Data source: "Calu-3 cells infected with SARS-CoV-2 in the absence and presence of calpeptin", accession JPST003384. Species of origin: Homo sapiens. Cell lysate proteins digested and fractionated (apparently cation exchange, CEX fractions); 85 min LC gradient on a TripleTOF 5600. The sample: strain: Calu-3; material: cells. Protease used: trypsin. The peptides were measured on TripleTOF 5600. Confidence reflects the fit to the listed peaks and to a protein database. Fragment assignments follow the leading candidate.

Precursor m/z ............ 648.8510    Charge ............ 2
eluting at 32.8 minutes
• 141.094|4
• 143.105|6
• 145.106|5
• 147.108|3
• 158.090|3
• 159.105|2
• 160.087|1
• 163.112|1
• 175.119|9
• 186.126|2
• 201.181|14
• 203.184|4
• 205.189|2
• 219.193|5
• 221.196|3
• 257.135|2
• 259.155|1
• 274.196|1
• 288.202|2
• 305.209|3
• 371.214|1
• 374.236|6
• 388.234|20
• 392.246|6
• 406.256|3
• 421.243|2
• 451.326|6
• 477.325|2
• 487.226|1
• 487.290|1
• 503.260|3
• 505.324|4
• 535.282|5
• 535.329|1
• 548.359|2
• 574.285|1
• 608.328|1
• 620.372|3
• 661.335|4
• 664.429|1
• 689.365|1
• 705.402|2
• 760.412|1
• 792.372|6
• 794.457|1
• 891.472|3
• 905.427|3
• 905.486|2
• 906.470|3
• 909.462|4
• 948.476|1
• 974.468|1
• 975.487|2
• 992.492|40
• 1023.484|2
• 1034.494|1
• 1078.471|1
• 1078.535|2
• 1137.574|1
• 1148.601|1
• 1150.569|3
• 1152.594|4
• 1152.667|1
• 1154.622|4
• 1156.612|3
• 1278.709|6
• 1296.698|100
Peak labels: 175.12 y1; 388.23 y3; 503.26 y4; 574.29 y5; 661.34 y6; 792.37 y7; 392.25 b1; 505.32 b2; 909.46 b6; 158.09 y1-NH3; 705.40 b4-H2O; 891.47 b6-H2O; 477.33 a2; 1296.70 parent
Candidate peptides: {"[iTRAQ8plex]-SLMSADNVR": "firm, 99%"}
PTMs: an iTRAQ 8-plex tag on the N-terminus
Theoretical neutral mass: 1295.6810 Da
Precursor mass error: +4.9 ppm
Explained intensity: 48%
Backbone bonds with an ion: 7 of 8
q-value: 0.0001
Source protein: ATP-dependent RNA helicase DHX15 (DHX15, O43143)
Taxon: Homo sapiens
Order not shown by the fragments: N7-V8